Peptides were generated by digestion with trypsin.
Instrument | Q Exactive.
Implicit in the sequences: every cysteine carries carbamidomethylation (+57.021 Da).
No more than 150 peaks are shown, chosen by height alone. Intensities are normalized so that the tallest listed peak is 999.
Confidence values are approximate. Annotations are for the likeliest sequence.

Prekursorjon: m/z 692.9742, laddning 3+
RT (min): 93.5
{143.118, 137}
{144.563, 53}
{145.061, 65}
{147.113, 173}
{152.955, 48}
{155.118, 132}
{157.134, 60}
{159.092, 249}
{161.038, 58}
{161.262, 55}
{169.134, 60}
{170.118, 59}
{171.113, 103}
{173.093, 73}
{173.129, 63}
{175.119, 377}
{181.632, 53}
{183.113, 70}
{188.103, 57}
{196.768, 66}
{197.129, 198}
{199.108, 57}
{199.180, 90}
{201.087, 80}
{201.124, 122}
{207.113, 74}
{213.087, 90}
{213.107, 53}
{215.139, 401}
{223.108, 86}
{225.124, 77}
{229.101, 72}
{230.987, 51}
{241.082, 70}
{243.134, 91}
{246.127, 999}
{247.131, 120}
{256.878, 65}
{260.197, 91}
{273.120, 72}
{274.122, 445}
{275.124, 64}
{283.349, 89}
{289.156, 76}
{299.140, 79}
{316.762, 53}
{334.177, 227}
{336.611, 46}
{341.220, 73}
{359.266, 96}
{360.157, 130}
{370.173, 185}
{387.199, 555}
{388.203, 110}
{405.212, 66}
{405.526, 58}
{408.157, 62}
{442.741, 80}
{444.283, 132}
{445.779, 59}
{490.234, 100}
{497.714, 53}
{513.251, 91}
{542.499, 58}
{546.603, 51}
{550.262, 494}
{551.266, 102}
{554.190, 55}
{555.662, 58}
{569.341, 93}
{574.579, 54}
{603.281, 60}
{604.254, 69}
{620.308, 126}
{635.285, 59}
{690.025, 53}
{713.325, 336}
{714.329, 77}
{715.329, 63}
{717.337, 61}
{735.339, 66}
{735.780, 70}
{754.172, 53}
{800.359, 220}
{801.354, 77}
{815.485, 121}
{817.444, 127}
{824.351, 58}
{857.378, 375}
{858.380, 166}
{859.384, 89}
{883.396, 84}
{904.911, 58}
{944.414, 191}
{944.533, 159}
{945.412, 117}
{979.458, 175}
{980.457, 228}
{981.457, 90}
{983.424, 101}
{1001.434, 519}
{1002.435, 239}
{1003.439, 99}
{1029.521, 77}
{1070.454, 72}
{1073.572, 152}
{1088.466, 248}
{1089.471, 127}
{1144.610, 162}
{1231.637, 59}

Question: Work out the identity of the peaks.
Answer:
175.12	y1
550.26	y4
713.33	y5
800.36	y6
857.38	y7
944.41	y8
1001.43	y9
1088.47	y10
274.12	b2
717.34	b6
273.12	y2-NH3
370.17	y3-NH3
983.42	y9-H2O
1070.45	y10-H2O
513.25	b5-H2O
246.13	a2
145.06	int SG
173.13	int IS-CO
183.11	int IS-H2O
201.12	int IS
213.09	int PD
159.09	immonium W
247.13	a2 M+1
275.12	b2 M+1
551.27	y4 M+1
714.33	y5 M+1
715.33	y5 M+2
858.38	y7 M+1
859.38	y7 M+2
945.41	y8 M+1
1002.44	y9 M+1
1003.44	y9 M+2
1089.47	y10 M+1

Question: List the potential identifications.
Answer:
1. CLISGWGNTSGSGSYYPDR, 99%

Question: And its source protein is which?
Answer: trypsin (LOC127366573, A0A8C4F9G2), residues 140 to 158; the same sequence is also encoded elsewhere (other genes: 1).

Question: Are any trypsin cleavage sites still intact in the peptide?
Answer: Zero.

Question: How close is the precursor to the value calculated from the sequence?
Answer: Theoretical m/z 692.9742; mass error 0.0 ppm.

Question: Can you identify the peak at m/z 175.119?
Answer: The peak at m/z 175.119 belongs to y1, i.e. the last residue (R), charge 1+.